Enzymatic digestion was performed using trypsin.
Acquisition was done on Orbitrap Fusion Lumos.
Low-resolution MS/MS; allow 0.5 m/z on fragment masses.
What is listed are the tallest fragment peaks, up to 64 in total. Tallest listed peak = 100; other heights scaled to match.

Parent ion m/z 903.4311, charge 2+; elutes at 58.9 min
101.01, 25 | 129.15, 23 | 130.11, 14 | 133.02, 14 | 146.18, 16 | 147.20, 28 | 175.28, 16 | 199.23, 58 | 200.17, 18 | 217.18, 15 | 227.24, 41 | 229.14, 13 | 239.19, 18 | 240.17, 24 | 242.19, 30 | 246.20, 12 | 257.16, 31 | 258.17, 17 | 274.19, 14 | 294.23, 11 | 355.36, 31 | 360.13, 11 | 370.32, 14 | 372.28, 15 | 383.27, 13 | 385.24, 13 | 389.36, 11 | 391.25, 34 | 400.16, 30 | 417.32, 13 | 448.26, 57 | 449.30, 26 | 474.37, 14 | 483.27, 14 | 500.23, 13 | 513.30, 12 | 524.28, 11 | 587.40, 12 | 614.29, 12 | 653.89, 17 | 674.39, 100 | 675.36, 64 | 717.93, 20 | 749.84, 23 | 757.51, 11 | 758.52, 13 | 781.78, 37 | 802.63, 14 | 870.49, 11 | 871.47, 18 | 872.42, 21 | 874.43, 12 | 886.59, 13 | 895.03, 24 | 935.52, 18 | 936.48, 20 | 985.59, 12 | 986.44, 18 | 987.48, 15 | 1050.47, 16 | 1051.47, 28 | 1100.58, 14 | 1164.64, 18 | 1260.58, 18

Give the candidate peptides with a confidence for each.
1. ILQQC(+57.02)LDNM(+15.99)PEGPFK (confidence 0.99)

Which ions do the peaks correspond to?
y6 at 674.39; a2 at 199.23; y4 at 448.26; b2 at 227.24; y3 at 391.25; b3 at 355.36; y1 at 147.20; y1-H2O at 129.15; b7 at 871.47; y8 at 935.52; y9 at 1050.47; b4 at 483.27; b8 at 985.59; y2 at 294.23

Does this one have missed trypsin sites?
None were missed.

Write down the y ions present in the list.
y1, y2, y3, y4, y6, y8 and y9.

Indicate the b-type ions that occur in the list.
b2, b3, b4, b7 and b8.